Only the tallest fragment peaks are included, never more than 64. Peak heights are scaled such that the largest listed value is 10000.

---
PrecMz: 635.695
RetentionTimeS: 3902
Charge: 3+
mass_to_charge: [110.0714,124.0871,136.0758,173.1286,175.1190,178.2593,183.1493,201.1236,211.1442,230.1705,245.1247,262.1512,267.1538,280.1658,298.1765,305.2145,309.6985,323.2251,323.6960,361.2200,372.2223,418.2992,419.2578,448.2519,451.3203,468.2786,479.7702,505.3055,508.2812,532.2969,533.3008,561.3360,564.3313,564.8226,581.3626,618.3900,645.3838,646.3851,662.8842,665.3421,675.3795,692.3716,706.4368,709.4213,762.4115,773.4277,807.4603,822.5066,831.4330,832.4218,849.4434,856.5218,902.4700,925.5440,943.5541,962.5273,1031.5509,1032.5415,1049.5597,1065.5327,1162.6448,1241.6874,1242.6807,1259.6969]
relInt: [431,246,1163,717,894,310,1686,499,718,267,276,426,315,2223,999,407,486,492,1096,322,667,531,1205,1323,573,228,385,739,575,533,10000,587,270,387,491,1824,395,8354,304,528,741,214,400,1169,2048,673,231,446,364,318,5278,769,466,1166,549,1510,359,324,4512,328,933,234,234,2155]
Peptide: [TMTpro]-NNLPISISSNISVSR
Posterior probability: 0.99
Modified residues: a TMTpro tag on the N-terminus; Elemental formula: C75[13C]7H142N22[15N]2O27; Calculated monoisotopic mass: 1904.0652 Da; Intensity explained: 79%; Bonds covered: 14 of 14; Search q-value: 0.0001; Species: Mus musculus; Measured neutral mass: 1904.063 Da; Order taken from the database: none
Peak identities: 173.1286: internal-IS-CO | 175.1190: y(1) | 183.1493: internal-LP-CO | 201.1236: internal-IS | 211.1442: internal-LP | 245.1247: y(2)-NH3 | 262.1512: y(2) | 280.1658: internal-PIS-H2O | 298.1765: internal-PIS | 305.2145: intact tag | 361.2200: y(3) | 419.2578: b(1) | 448.2519: y(4) | 505.3055: a(2) | 533.3008: b(2) | 561.3360: y(5) | 618.3900: a(3) | 646.3851: b(3) | 675.3795: y(6) | 762.4115: y(7) | 831.4330: y(8)-H2O | 832.4218: y(8)-NH3 | 849.4434: y(8) | 856.5218: b(5) | 925.5440: b(6)-H2O | 943.5541: b(6) | 962.5273: y(9) | 1031.5509: y(10)-H2O | 1032.5415: y(10)-NH3 | 1049.5597: y(10) | 1162.6448: y(11) | 1241.6874: y(12)-H2O | 1242.6807: y(12)-NH3 | 1259.6969: y(12)

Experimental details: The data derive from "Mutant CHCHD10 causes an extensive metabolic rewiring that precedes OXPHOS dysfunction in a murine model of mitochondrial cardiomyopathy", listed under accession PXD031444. Taxonomy: Mus musculus. Proteolysis was carried out with trypsin. The instrument was Orbitrap Fusion Lumos, and the fragmentation method was HCD.